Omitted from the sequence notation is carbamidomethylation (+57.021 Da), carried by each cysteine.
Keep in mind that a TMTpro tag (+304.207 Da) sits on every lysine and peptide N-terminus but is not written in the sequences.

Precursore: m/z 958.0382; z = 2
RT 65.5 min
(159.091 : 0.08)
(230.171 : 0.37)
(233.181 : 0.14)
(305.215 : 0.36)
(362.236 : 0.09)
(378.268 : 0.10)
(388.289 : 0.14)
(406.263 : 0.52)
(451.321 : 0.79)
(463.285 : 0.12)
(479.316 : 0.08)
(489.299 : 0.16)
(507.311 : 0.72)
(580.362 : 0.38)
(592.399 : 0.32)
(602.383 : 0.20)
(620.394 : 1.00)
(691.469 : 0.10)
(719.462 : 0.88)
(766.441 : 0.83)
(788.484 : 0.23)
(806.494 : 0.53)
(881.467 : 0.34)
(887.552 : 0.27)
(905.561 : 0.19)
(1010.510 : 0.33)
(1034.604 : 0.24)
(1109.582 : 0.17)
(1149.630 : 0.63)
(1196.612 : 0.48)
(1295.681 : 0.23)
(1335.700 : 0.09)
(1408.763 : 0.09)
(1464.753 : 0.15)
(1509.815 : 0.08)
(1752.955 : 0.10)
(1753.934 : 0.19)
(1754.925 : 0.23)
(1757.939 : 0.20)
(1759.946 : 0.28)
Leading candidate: TTIVSVEDWEK
Reliability: almost certain, 99%
Chemical formula: C74[13C]14H141N15[15N]4O27
Calculated mass: 1914.0595 Da
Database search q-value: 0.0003
From protein: E3 ubiquitin-protein ligase RNF123 (RNF123, Q5XPI4)
Residues: 1293-1303
Taxon: Homo sapiens
Neutral mass: 1914.062 Da
Order not fixed by the main ion series: none
Peaks accounted for: 159.091: imm. W; 305.215: cleaved tag; 378.268: a1; 406.263: b1; 451.321: y1; 479.316: a2; 489.299: b2-18; 507.311: b2; 580.362: y2; 592.399: a3; 602.383: b3-18; 620.394: b3; 691.469: a4; 719.462: b4; 766.441: y3; 788.484: b5-18; 806.494: b5; 881.467: y4; 887.552: b6-18; 905.561: b6; 1010.510: y5; 1034.604: b7; 1109.582: y6; 1149.630: b8; 1196.612: y7; 1295.681: y8; 1335.700: b9; 1408.763: y9; 1464.753: b10; 1509.815: y10

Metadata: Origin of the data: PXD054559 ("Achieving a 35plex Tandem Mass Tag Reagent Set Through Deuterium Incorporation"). This one is from Homo sapiens. Protease for the digest: trypsin. Tandem mass spectra were obtained by HCD.